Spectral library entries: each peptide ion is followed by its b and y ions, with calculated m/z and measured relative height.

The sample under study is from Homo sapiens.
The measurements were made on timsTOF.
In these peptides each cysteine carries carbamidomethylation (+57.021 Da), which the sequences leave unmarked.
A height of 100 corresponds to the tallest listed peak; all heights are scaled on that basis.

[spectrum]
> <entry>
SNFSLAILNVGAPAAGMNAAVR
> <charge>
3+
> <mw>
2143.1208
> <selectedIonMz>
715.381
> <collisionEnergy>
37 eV
m/e|Relative intensity [%]|label
274.187|48|y2
349.151|42|b3
430.724|41|y9++
436.183|31|b4
479.250|100|y10++
514.769|73|y11++
530.305|42|y5
549.267|33|b5
620.304|47|b6
661.345|11|y6
718.366|61|y7
733.388|34|b7
789.404|23|y8
846.472|57|b8
860.441|93|y9
957.493|53|y10
960.515|29|b9
1028.531|24|y11
1085.552|20|y12
1184.620|6|y13

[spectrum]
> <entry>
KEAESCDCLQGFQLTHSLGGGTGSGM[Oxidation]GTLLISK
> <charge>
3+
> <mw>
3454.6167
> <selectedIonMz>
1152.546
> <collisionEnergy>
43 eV
m/e|Relative intensity [%]|label
347.229|84|y3
458.225|46|b4
460.313|42|y4
545.257|43|b5
573.397|42|y5
820.314|26|b7
844.935|32|y18++
878.502|75|y8
996.433|57|b17++
1022.555|22|y10
1052.975|42|b18++
1109.996|28|b20++
1180.624|100|y12
1221.487|23|b10
1498.663|55|b29++

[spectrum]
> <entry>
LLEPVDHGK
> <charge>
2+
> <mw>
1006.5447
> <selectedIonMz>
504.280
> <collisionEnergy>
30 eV
m/e|Relative intensity [%]|label
227.175|18|b2
341.193|46|y3
356.218|17|b3
456.220|35|y4
555.289|30|y5
652.341|100|y6
781.384|45|y7
894.468|3|y8

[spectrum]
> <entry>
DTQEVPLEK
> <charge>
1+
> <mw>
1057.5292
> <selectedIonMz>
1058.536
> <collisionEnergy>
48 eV
m/e|Relative intensity [%]|label
474.183|17|b4
486.292|100|y4
573.251|74|b5
585.361|48|y5
670.304|72|b6
714.403|73|y6
783.388|29|b7
912.431|73|b8

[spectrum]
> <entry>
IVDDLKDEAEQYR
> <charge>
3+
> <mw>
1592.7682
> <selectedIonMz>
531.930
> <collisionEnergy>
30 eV
m/e|Relative intensity [%]|label
338.182|21|y2
443.214|12|b4
466.241|19|y3
519.746|36|y8++
556.298|13|b5
576.288|28|y9++
595.283|54|y4
633.802|25|y10++
666.321|37|y5
691.315|100|y11++
740.849|19|y12++
795.363|56|y6
799.420|23|b7
910.390|65|y7
999.499|15|b9
1038.485|12|y8
1266.596|21|y10
1381.623|12|y11

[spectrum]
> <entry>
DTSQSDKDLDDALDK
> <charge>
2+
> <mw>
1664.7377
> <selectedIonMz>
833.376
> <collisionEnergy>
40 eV
m/e|Relative intensity [%]|label
432.173|100|b4
446.261|51|y4
519.205|79|b5
561.288|66|y5
676.315|84|y6
877.353|93|b8
1032.521|71|y9
1220.491|38|b11
1234.580|42|y11
1449.670|74|y13

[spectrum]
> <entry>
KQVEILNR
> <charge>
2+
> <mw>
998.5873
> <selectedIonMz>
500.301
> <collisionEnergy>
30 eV
m/e|Relative intensity [%]|label
289.162|11|y2
356.229|8|b3
402.246|31|y3
515.330|16|y4
598.356|20|b5
644.373|45|y5
711.440|17|b6
743.441|100|y6
871.500|49|y7

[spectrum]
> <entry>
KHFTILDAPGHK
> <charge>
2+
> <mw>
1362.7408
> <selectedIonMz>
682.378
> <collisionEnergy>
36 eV
m/e|Relative intensity [%]|label
266.161|38|b2
284.172|19|y2
341.193|27|y3
413.230|25|b3
438.246|100|y4
509.283|28|y5
514.277|15|b4
624.310|21|y6
627.361|20|b5
737.394|60|y7
740.445|4|b6
850.478|30|y8
855.472|29|b7
951.526|10|y9
1023.562|12|b9
1080.584|11|b10
1098.594|14|y10

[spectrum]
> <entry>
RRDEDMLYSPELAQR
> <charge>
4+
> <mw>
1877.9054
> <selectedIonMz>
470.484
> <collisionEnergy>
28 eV
m/e|Relative intensity [%]|label
303.178|38|y2
336.657|60|b5++
357.201|28|y6++
374.215|82|y3
402.177|71|b6++
458.719|100|b7++
487.299|40|y4
540.251|88|b8++
583.767|98|b9++
616.341|51|y5
632.293|33|b10++
672.306|33|b5
696.814|50|b11++
713.394|66|y6
800.426|14|y7
803.346|28|b6
916.431|30|b7
1079.494|7|b8

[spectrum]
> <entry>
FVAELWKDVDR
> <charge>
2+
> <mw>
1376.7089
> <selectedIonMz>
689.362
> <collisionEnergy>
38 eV
m/e|Relative intensity [%]|label
318.181|40|b3
447.224|87|b4
504.241|53|y4
632.336|80|y5
818.416|100|y6
931.500|88|y7
1131.579|45|y9

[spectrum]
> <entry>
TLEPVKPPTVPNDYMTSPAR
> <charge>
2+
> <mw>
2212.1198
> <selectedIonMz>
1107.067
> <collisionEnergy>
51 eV
m/e|Relative intensity [%]|label
215.139|50|b2
540.303|100|b5
668.398|24|b6
825.392|35|y7
1062.619|11|b10
1151.515|41|y10
1545.737|29|y14